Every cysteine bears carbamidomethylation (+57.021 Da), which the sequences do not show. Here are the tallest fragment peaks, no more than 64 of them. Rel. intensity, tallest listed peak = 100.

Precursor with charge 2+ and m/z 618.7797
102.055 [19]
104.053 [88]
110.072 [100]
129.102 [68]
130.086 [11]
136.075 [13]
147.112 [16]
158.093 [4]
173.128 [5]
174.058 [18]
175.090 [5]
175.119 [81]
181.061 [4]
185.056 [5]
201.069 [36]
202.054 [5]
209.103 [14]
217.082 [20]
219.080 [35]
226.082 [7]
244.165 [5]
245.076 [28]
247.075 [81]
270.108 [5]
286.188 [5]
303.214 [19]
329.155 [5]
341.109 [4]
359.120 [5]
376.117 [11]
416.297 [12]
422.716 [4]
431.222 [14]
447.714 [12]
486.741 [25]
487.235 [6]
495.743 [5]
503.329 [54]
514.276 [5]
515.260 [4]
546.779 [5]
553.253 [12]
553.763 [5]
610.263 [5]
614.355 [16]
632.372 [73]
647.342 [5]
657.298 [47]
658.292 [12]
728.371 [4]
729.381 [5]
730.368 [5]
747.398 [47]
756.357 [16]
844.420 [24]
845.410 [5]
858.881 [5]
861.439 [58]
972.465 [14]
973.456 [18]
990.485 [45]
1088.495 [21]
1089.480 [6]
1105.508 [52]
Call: MDENDESLKR - 99%
PTMs: none | Monoisotopic mass: 1235.5452 Da | Error: -0.3 ppm | Share of listed intensity explained: 67% | Cleavages seen: 9 of 9 | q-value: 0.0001
Peak assignments:
102.055 → imm(E)
104.053 → imm(M)
158.093 → y1-NH3
175.119 → y1
217.082 → int. ES
219.080 → a2
245.076 → int. DE
247.075 → b2
286.188 → y2-NH3
303.214 → y2
341.109 → int. DEN-H2O
359.120 → int. DEN
376.117 → b3
416.297 → y3
422.716 → y7-NH3 2+
431.222 → y7 2+
486.741 → y8-H2O 2+
487.235 → y8-NH3 2+
495.743 → y8 2+
503.329 → y4
553.253 → y9 2+
610.263 → precursor-NH3 2+
614.355 → y5-H2O
632.372 → y5
729.381 → y6-H2O
730.368 → y6-NH3
747.398 → y6
844.420 → y7-NH3
861.439 → y7
972.465 → y8-H2O
973.456 → y8-NH3
990.485 → y8
1088.495 → y9-NH3
1105.508 → y9

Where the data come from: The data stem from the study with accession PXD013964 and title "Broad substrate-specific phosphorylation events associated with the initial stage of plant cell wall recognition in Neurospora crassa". The sample derives from Neurospora crassa. Sample details: strain: FGSC 2489; genotype: wild type; medium: Vogel's salts, pre-grown on 2% sucrose; treatment: glucomannodextrins; dose: 2 mM; time: 2 minute. Peptides were produced with trypsin as the protease. Instrument for these spectra: Q Exactive.